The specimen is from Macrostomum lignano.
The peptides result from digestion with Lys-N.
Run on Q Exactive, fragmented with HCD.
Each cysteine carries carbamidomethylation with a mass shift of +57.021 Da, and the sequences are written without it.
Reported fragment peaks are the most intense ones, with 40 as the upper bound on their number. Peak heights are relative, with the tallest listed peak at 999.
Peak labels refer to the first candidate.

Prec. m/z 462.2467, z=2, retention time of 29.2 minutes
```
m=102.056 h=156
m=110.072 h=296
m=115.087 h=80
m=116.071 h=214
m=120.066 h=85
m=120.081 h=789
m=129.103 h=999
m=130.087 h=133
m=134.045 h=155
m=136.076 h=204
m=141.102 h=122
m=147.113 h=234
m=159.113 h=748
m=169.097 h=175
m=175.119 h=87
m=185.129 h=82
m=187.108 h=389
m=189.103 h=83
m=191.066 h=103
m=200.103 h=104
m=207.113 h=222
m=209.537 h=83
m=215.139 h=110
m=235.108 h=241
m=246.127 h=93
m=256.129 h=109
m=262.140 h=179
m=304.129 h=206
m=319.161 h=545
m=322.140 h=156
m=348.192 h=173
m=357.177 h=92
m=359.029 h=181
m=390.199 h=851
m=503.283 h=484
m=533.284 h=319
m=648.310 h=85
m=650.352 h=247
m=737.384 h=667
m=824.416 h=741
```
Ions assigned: 147.113 is y1, 262.140 is y2, 319.161 is y3, 390.199 is y4, 503.283 is y5, 650.352 is y6, 737.384 is y7, 824.416 is y8, 187.108 is b2, 129.103 is y1-H2O, 130.087 is y1-NH3, 169.097 is b2-H2O, 256.129 is b3-H2O, 159.113 is a2, 185.129 is int(LA), 207.113 is int(SF-CO), 235.108 is int(SF), 304.129 is int(SSF-H2O), 322.140 is int(SSF), 348.192 is int(SFL), 357.177 is int(LAGD), 120.081 is Imm-F
Possible identities: {"VSSFLAGDK": 0.99}
Modifications: none | Molecular formula: C41H66N10O14 | Cleavages seen: 8 of 8 | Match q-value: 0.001 | Measured neutral mass: 922.479 Da | Residues the ladder does not order: none